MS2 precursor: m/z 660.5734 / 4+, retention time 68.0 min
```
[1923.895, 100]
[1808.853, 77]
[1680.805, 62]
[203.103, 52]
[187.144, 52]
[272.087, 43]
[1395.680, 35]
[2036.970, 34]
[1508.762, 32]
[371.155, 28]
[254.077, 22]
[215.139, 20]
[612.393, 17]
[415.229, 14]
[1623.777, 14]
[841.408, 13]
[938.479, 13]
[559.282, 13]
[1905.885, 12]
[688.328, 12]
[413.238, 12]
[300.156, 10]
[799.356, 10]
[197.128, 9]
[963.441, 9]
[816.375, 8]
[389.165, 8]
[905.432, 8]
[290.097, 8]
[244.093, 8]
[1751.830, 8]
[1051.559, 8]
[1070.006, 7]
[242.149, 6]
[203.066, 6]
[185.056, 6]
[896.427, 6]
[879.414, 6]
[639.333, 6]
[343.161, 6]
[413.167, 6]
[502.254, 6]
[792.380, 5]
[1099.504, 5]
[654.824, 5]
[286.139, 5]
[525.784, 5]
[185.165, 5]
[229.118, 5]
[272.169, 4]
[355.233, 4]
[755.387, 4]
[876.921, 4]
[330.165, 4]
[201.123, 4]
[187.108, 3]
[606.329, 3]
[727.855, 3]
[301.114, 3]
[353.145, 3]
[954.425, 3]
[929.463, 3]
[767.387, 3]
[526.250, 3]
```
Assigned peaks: 272.169 -> y2+, 612.393 -> y5+, 525.784 -> y8++, 654.824 -> y10++, 1395.680 -> y11+, 1508.762 -> y12+, 1623.777 -> y13+, 1680.805 -> y14+, 1751.830 -> y15+, 1808.853 -> y16+, 1923.895 -> y17+, 2036.970 -> y18+, 203.066 -> b2+, 290.097 -> b3+, 389.165 -> b4+, 502.254 -> b5+, 896.427 -> y16-NH3++, 1905.885 -> y17-H2O+, 185.056 -> b2-H2O+, 272.087 -> b3-H2O+, 371.155 -> b4-H2O+, 187.108 -> SV internal, 187.144 -> LT-CO internal, 197.128 -> LT-H2O internal, 201.123 -> IS internal, 215.139 -> LT internal, 229.118 -> LD internal, 244.093 -> DGA internal, 286.139 -> LDG internal, 301.114 -> DGAG internal, 330.165 -> TLD internal
Top candidate: DSSVLTLDGAGDISEEHWDALRPR
Certainty: secure, 99%
Mods: none
Calculated mass: 2638.2623 Da
Mass error: +0.8 ppm
Bond coverage: 16 of 23
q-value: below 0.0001
Measured neutral mass: 2638.264 Da
Order taken from the database: D1-S2, H17-D19, A20-R22, P23-R24
Likely co-fragmented peptide: IGELLPEGELLQEGSPGNK (3+, m/z 660.68): 300.156 -> b3+, 413.238 -> b4+, 415.229 -> y4+, 559.282 -> y6+, 688.328 -> y7+, 929.463 -> y9+, 938.479 -> b9+, 1051.559 -> b10+

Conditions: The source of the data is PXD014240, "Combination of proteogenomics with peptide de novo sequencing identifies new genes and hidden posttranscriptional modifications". The sample was taken from Sordaria macrospora. Conditions of this sample: strain: R19027 (wild type); genotype: wild type; genome: PRJNA391581; material: mycelium; time: 7 days; medium: BMM liquid medium; method: trypsin digestion, pH 8. The digesting enzyme was trypsin.